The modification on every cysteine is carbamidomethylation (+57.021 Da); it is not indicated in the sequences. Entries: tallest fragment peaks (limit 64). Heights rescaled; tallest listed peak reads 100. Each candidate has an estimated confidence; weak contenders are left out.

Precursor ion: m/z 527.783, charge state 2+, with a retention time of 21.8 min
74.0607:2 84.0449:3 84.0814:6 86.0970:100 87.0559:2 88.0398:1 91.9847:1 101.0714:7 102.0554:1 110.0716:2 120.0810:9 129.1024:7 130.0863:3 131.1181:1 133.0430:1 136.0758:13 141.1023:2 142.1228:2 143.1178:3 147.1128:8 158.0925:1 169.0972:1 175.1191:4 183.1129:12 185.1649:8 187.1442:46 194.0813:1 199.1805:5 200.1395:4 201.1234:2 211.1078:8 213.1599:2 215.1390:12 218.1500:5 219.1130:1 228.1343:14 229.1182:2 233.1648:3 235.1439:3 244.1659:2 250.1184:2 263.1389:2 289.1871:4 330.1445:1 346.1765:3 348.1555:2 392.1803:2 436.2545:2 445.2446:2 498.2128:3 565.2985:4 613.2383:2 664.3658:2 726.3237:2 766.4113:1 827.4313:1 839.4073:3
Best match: LNYVEFAAK - firm
PTMs: none
Elemental formula: C50H75N11O14
Monoisotopic mass: 1053.5495 Da
Explained intensity: 61%
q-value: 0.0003
Order taken from the database: L1-N2
Assigned peaks:
74.0607 2 unknown
84.0449 3 E-H2O immonium
84.0814 6 K-NH3 immonium
86.0970 100 L/I immonium
87.0559 2 N immonium
88.0398 1 unknown
91.9847 1 unknown
101.0714 7 unknown
102.0554 1 E immonium
110.0716 2 unknown
120.0810 9 F immonium
129.1024 7 y1-H2O+
130.0863 3 y1-NH3+
131.1181 1 unknown
133.0430 1 unknown
136.0758 13 Y immonium
141.1023 2 unknown
142.1228 2 unknown
143.1178 3 unknown
147.1128 8 y1+
158.0925 1 unknown
169.0972 1 unknown
175.1191 4 unknown
183.1129 12 unknown
185.1649 8 unknown
187.1442 46 unknown
194.0813 1 unknown
199.1805 5 unknown
200.1395 4 a2+
201.1234 2 y2-NH3+
211.1078 8 b2-NH3+
213.1599 2 unknown
215.1390 12 unknown
218.1500 5 y2+
219.1130 1 internal-FA
228.1343 14 b2+
229.1182 2 internal-VE
233.1648 3 unknown
235.1439 3 internal-YV-CO
244.1659 2 unknown
250.1184 2 unknown
263.1389 2 internal-YV
289.1871 4 y3+
330.1445 1 internal-EFA-H2O
346.1765 3 unknown
348.1555 2 internal-EFA
392.1803 2 internal-YVE
436.2545 2 y4+
445.2446 2 unknown
498.2128 3 unknown
565.2985 4 y5+
613.2383 2 unknown
664.3658 2 y6+
726.3237 2 unknown
766.4113 1 unknown
827.4313 1 y7+
839.4073 3 unknown

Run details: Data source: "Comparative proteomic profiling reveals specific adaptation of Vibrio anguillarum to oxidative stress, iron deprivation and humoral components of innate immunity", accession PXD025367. Source organism: Vibrio anguillarum. Proteolysis: trypsin. The spectra come from Q Exactive, and fragmentation was by HCD.